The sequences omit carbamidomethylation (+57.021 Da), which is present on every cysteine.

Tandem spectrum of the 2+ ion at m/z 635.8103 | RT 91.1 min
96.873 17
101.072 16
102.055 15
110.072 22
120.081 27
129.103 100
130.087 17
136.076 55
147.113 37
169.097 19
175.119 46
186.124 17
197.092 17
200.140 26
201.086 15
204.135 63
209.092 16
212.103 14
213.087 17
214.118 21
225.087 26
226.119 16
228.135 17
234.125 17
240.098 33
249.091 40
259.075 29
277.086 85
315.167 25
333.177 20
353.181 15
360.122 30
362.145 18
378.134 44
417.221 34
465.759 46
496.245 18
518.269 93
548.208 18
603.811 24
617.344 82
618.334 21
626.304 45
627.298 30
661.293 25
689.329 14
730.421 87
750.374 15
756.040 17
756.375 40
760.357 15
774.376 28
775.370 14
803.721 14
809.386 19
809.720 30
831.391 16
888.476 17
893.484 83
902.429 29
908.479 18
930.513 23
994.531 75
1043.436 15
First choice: M[+15.9949]ETYLVTGANR
ID confidence: secure, 99%
PTMs: oxidation on M1; Molecular formula: C53H87N15O19S; Precursor mass error: +2.9 ppm; Intensity explained: 39%; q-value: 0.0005; Residues whose order the peaks leave open: M1-E2, L5-V6, G8-N10
Fragment annotation: y1 at 175.119; y4 at 417.221; y5 at 518.269; y7 at 730.421; y8 at 893.484; y9 at 994.531; b2 at 277.086; b3 at 378.134; b2-CH4SO at 213.087; b2-H2O at 259.075; b3-H2O at 360.122; a2 at 249.091; parent-CH4SO^2 at 603.811; parent-NH3^2 at 627.298; E immonium at 102.055; Y immonium at 136.076

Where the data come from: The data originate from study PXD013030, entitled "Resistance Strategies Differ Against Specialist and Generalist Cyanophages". Enzyme used for proteolysis: trypsin. Instrument and fragmentation method: Q Exactive, HCD.